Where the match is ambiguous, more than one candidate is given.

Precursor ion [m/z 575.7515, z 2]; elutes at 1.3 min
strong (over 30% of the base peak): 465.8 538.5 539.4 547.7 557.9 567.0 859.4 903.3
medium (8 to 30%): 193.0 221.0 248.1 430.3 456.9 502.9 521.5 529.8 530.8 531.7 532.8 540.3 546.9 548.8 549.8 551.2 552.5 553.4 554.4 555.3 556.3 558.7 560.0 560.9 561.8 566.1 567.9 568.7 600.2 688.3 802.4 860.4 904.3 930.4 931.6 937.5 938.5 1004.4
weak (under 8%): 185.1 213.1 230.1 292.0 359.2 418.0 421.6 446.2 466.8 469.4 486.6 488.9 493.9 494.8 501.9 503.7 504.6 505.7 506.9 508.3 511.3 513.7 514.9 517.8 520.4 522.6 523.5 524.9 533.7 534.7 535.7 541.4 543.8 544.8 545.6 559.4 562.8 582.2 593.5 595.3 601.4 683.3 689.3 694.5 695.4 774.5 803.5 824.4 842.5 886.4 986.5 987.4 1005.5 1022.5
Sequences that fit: {"GYAGNHC[Propionamide]ETK": 0.90}
Monoisotopic mass: 1149.4873 Da
Intensity explained: 42%
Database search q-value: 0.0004
Species: Homo sapiens
Measured neutral mass: 1149.488 Da
Explained peaks: {"a2": 193.0, "b2": 221.0, "y2-H2O": 230.1, "y2": 248.1, "y3-H2O": 359.2, "y7++": 430.3, "b5-NH3": 446.2, "y8++": 465.8, "b9++": 502.9, "y9++": 547.7, "y4": 551.2, "precursor-H2O++": 567.0, "b6-H2O": 582.2, "b6": 600.2, "b6 isotope": 601.4, "y5": 688.3, "y5 isotope": 689.3, "y6": 802.4, "y6 isotope": 803.5, "y7": 859.4, "y7 isotope": 860.4, "b8": 903.3, "b8 isotope": 904.3, "y8": 930.4, "y8 isotope": 931.6, "b9-NH3": 987.4, "b9": 1004.4, "b9 isotope": 1005.5}

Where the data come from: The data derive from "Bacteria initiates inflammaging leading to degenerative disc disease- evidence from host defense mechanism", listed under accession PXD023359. The analysed material came from Homo sapiens. Sample conditions: clinical group: herniated disc. The digestion used trypsin. Spectra were acquired by CID fragmentation; the instrument was LTQ Orbitrap Velos. Fragment masses are of low resolution, good to about 0.5 m/z.